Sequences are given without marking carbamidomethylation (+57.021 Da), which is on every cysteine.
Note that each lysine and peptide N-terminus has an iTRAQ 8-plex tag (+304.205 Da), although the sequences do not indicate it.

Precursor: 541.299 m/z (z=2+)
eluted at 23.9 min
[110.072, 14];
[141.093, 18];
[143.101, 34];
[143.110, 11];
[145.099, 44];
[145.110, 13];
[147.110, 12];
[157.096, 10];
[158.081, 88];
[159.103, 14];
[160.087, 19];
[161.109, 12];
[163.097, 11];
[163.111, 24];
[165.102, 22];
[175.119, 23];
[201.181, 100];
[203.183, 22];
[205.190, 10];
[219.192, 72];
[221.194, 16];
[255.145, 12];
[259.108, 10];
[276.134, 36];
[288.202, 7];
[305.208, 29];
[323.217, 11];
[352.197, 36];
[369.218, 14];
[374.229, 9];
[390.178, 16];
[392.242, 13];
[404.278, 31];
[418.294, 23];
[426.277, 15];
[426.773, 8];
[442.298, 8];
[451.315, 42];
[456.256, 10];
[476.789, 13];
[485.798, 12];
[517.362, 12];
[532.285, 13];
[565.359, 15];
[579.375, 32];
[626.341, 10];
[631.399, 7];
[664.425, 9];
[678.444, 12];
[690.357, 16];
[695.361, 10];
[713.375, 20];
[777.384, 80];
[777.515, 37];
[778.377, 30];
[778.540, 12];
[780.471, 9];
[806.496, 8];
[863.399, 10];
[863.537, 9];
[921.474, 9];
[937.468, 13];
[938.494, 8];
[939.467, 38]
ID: unassigned

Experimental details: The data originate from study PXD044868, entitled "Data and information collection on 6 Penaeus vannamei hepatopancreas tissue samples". Material from Penaeus vannamei was analysed. Recorded for this sample: material: hepatopancreas; treatment: white spot syndrome virus infection; time: 12 h post infection. Proteolysis: trypsin. Note that the instrument was Q Exactive HF.